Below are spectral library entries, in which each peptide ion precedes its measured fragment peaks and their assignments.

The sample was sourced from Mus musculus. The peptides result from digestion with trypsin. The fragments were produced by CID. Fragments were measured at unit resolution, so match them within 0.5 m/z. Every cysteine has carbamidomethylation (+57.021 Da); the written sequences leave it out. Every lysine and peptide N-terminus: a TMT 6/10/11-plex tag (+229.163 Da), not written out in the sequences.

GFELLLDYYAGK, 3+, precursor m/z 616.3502
334.0; 16,
376.3; 76 = y1,
377.2; 15 = y1 isotope,
415.4; 14,
416.1; 13,
432.5; 26,
433.3; 434 = y2,
434.3; 75,
451.8; 13,
473.2; 14,
504.2; 204 = y3,
505.2; 44 = y3 isotope,
507.7; 15,
509.5; 12,
543.2; 69,
560.1; 14,
567.2; 14,
577.0; 11,
591.0; 212 = b8++,
595.5; 44,
601.4; 13,
602.9; 12,
605.0; 12,
607.5; 52,
610.5; 53 = precursor-H2O+++,
663.6; 19,
667.2; 58 = y4,
668.3; 19 = y4 isotope,
672.6; 546 = b9++,
698.6; 13,
701.1; 10,
708.0; 1000 = b10++,
736.5; 165 = b11++,
793.7; 11,
1017.4; 32 = b7,
1018.4; 15 = b7 isotope,
1180.4; 21 = b8,
1181.3; 13 = b8 isotope
Posterior probability: 0.99

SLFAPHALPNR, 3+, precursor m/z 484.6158
305.9; 94,
354.3; 163 = y6++,
359.3; 106,
376.2; 65,
386.1; 263 = y3,
393.9; 73,
402.8; 432 = y7++,
419.1; 75,
421.0; 78,
427.8; 217,
441.8; 692 = b6++,
449.7; 77,
453.7; 87,
458.5; 228,
461.0; 189,
463.1; 223,
464.0; 1000,
466.8; 407,
467.5; 80,
469.1; 230,
470.0; 98,
471.4; 255,
472.2; 194,
473.3; 78,
475.3; 92,
475.9; 124,
477.3; 540 = b7++,
478.7; 480 = precursor-H2O+++,
479.8; 106,
499.2; 203 = y4,
500.2; 67 = y4 isotope,
508.3; 56,
533.8; 198 = b8++,
570.2; 490 = y5,
571.2; 95 = y5 isotope,
577.2; 185 = b3,
610.3; 79,
648.4; 599 = b4,
707.1; 105,
745.3; 70 = b5
Posterior probability: 0.99